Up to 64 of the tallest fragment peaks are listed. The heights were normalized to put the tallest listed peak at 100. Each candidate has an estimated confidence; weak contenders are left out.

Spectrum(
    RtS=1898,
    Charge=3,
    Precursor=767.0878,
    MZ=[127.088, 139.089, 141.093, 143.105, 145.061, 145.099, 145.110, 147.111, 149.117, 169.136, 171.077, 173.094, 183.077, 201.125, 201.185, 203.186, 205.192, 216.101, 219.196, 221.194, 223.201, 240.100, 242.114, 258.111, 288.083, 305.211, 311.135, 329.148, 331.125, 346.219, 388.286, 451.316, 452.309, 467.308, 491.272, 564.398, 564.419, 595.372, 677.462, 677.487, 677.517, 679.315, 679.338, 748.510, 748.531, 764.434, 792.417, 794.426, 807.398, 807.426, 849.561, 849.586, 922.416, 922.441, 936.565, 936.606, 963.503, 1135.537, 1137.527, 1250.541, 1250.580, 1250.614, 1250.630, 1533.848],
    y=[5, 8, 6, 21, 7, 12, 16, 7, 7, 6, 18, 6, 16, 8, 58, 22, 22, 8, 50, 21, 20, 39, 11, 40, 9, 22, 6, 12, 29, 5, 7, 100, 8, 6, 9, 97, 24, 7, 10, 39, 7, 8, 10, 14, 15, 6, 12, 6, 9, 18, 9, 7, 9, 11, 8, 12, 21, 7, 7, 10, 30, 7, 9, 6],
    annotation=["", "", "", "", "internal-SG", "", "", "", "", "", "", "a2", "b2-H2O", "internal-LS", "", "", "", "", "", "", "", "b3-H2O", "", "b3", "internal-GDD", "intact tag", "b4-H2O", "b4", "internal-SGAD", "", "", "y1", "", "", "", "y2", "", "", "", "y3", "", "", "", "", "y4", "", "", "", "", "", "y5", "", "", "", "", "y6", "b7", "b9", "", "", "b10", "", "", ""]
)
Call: [Acetyl]-ASGADSK[iTRAQ8plex]GDDLSTAILK[iTRAQ8plex], very high
Calculated mass: 2298.2528 Da | Backbone bonds with an ion: 11 of 16 | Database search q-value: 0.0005 | Protein: Transitional endoplasmic reticulum ATPase (VCP, A0ABI7XMA1) | Position in protein: 2-18 | Observed mass: 2298.242 Da | Residues the ladder does not order: A1-G3, D5-K7, G8-D9

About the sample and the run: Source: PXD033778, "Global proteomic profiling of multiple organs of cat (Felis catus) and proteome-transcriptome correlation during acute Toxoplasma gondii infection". The sample material stems from Felis catus. Sample details: time: 7 days post-infection. Proteins were cut into peptides with trypsin. For these measurements the instrument was TripleTOF 5600.